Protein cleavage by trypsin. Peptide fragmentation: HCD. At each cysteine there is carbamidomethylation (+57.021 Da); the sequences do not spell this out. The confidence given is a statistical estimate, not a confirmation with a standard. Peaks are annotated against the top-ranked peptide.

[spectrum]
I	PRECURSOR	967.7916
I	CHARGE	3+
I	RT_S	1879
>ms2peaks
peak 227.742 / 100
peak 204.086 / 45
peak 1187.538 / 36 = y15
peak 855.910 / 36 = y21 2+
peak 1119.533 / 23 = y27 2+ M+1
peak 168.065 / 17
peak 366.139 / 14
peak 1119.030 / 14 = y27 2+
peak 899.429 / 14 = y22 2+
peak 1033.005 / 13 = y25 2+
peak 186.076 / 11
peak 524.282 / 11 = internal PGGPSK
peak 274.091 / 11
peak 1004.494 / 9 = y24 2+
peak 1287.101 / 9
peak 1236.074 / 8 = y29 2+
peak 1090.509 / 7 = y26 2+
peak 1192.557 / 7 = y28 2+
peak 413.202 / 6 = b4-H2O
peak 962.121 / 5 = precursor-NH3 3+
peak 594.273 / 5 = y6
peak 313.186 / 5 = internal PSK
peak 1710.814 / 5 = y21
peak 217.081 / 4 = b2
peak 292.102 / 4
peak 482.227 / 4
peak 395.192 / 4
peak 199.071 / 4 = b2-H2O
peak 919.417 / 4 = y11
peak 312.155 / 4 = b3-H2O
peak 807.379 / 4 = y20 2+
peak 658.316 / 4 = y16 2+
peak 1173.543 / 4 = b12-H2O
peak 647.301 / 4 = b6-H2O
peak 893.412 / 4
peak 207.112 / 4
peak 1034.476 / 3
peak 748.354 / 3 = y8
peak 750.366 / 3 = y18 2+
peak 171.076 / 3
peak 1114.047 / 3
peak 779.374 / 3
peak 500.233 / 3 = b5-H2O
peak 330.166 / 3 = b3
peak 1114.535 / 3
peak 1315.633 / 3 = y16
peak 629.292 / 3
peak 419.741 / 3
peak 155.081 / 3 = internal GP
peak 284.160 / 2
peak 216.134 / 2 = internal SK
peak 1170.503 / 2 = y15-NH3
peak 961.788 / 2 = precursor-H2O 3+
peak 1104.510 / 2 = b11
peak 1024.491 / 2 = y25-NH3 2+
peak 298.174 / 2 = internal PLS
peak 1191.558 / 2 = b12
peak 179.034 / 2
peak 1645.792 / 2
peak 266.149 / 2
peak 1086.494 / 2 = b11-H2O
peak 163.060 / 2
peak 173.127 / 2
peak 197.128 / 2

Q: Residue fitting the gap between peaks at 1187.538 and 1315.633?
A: Peak-to-peak difference 128.095; matches lysine (K), residue mass 128.095.

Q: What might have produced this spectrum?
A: ESLTSFGN(deam)GPLSPGGPSKPGGGGGGPGSGSTSR
Match probability: 0.98

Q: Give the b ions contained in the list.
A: b2, b3, b11 and b12.

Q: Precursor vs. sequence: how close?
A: Computed m/z 967.7918, giving -0.2 ppm error.